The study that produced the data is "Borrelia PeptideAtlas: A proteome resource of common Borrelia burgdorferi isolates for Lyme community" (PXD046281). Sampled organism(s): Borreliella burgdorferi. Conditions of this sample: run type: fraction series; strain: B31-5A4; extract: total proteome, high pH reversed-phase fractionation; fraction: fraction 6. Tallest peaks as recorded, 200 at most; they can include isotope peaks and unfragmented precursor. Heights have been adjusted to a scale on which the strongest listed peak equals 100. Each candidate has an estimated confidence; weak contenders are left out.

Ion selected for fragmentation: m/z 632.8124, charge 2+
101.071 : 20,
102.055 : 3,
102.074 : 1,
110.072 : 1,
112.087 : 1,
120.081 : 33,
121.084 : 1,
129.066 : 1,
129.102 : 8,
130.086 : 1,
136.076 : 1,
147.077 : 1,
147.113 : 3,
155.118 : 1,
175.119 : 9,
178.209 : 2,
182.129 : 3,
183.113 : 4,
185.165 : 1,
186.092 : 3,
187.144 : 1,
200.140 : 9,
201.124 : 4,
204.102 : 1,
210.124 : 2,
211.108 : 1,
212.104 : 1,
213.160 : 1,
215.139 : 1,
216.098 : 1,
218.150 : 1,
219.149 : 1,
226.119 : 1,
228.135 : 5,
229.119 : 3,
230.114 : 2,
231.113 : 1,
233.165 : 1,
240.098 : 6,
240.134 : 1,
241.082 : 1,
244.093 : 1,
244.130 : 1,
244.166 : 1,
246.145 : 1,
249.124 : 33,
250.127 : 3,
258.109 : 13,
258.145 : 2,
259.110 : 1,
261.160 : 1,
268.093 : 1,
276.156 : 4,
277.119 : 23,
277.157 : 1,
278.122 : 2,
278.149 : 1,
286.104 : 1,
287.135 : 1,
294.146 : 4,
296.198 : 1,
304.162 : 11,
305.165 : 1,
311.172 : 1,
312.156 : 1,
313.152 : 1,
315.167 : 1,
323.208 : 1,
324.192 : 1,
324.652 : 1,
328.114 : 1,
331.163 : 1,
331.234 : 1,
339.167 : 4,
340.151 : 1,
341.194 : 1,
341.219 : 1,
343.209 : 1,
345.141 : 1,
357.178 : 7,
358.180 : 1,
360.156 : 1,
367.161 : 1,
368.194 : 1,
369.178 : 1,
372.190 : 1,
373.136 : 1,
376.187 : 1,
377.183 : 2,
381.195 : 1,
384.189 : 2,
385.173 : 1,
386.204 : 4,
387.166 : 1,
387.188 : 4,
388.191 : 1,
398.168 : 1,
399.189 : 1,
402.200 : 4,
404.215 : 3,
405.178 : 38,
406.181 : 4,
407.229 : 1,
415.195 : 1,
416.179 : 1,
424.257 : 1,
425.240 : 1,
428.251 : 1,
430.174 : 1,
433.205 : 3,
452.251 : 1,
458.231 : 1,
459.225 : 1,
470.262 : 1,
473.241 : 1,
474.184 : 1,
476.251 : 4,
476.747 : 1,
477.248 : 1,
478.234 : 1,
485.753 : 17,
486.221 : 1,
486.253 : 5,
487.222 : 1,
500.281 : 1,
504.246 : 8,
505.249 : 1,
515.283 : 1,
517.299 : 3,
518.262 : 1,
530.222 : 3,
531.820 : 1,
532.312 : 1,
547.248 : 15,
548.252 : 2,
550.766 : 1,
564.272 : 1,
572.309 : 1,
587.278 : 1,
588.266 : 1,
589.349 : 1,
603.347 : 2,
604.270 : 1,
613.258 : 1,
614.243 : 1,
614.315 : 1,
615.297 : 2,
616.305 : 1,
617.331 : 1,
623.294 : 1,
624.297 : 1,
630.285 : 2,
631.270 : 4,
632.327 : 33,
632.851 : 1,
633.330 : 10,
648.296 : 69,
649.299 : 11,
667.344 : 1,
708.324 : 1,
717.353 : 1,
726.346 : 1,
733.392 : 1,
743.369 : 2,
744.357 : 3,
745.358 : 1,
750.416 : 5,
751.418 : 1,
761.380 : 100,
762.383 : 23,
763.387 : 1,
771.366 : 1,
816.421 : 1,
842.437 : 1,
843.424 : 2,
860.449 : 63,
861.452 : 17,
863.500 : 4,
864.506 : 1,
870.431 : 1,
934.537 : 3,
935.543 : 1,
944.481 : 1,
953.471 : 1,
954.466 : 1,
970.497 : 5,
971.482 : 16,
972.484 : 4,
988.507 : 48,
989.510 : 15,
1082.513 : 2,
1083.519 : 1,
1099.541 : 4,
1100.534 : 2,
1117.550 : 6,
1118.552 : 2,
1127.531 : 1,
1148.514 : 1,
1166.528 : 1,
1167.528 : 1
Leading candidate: ELNQ[+0.9840]KFVN[+0.9840]N[+0.9840]R
Est. probability: 0.80
Runners-up: ELN[+0.9840]QKFVN[+0.9840]N[+0.9840]R - 0.10
The site of the modification is ambiguous.
Matched peaks (first sequence): {"102.055": "a1", "112.087": "imm. R-NH3", "120.081": "imm. F", "121.084": "imm. F 13C", "175.119": "y1", "215.139": "a2", "339.167": "b3-H2O", "340.151": "b3-NH3", "357.178": "b3", "358.180": "b3 13C", "372.190": "b6-H2O 2+", "381.195": "b6 2+", "387.166": "y3-H2O", "405.178": "y3", "406.181": "y3 13C", "458.231": "a4", "486.221": "b4", "504.246": "y4", "505.249": "y4 13C", "614.315": "b5", "624.297": "p-NH3 2+", "733.392": "a6", "743.369": "b6-H2O", "744.357": "b6-NH3", "745.358": "b6-NH3 13C", "761.380": "b6", "762.383": "b6 13C", "763.387": "b6 13C2", "842.437": "b7-H2O", "843.424": "b7-NH3", "860.449": "b7", "861.452": "b7 13C"}